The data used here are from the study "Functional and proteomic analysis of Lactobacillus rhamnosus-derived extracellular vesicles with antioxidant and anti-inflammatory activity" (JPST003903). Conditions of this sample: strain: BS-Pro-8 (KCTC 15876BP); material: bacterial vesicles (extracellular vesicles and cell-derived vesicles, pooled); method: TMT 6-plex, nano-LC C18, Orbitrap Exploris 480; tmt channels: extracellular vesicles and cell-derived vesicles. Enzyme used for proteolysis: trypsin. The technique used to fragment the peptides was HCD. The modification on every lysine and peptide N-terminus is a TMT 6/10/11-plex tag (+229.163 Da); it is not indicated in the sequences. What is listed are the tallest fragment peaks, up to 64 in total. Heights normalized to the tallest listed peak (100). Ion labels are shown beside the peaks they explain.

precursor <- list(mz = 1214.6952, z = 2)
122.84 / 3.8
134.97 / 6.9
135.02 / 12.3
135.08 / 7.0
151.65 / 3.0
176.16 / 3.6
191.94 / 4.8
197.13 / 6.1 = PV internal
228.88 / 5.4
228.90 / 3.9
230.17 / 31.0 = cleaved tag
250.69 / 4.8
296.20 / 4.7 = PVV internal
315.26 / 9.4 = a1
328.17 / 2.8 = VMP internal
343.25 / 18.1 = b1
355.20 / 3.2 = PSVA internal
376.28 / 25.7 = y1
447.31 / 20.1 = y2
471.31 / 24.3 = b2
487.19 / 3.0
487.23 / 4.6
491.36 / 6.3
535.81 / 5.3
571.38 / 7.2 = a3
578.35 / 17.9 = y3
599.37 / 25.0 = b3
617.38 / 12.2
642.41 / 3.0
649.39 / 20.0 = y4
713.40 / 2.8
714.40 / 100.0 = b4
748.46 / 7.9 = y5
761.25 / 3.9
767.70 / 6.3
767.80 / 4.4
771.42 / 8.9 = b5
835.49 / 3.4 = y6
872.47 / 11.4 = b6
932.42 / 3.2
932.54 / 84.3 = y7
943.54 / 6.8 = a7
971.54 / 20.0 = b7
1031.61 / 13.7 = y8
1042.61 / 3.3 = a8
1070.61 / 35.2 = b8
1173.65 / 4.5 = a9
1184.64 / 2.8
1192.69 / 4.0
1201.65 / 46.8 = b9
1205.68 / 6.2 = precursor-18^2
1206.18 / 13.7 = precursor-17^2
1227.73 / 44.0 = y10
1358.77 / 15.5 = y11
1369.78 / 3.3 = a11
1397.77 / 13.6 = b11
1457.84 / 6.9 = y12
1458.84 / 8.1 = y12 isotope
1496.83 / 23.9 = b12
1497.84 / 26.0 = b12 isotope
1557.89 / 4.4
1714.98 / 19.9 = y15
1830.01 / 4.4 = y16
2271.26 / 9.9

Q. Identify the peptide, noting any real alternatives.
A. LQQN(deam)GTVVMPVVPSVAMAK
Est. probability: 0.99